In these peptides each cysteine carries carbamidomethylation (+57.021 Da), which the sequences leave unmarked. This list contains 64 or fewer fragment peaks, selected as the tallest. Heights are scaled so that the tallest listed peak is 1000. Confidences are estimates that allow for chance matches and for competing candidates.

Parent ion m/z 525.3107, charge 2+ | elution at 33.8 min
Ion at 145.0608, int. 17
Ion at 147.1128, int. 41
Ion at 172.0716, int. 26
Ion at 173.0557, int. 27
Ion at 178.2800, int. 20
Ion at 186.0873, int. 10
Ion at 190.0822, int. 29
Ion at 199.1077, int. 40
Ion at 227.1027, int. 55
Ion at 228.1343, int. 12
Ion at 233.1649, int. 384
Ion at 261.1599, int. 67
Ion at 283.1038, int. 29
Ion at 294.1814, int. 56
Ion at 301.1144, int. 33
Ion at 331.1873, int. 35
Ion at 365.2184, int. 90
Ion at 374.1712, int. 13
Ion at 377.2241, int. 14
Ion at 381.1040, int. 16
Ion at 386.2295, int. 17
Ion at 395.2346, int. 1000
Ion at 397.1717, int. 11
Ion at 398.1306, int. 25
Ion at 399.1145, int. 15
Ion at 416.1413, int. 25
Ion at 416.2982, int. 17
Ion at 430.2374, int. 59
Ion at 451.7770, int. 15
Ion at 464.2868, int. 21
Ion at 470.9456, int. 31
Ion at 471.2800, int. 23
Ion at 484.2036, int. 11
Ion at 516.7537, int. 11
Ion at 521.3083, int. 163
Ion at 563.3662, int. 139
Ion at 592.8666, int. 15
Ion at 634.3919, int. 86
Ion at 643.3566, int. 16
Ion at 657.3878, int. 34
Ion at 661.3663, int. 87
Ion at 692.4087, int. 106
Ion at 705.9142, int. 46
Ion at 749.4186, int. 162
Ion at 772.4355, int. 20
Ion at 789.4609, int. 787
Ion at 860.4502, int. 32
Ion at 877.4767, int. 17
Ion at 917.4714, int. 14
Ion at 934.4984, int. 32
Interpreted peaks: 395.2346 -> y6^2, 789.4609 -> y6, 233.1649 -> a2, 563.3662 -> y4, 692.4087 -> y5, 261.1599 -> b2, 227.1027 -> internal PE, 147.1128 -> y1, 199.1077 -> internal PE-28, 772.4355 -> y6-17, 416.2982 -> y3, 386.2295 -> y6-18^2, 643.3566 -> internal PEFIR, 451.7770 -> y7^2, 374.1712 -> internal PEF
Rank 1: FIPEFIRK
Estimated probability: 99%
Mods: none | Chemical formula: C52H80N12O11 | Calculated mass: 1048.6070 Da | Explained intensity: 67% | Bond coverage: 6 of 7 | Residues the ladder does not order: I6-R7

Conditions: The study's record names Homo sapiens and Mus musculus. Proteins were digested with trypsin. Instrument and fragmentation method: Orbitrap Fusion Lumos, HCD.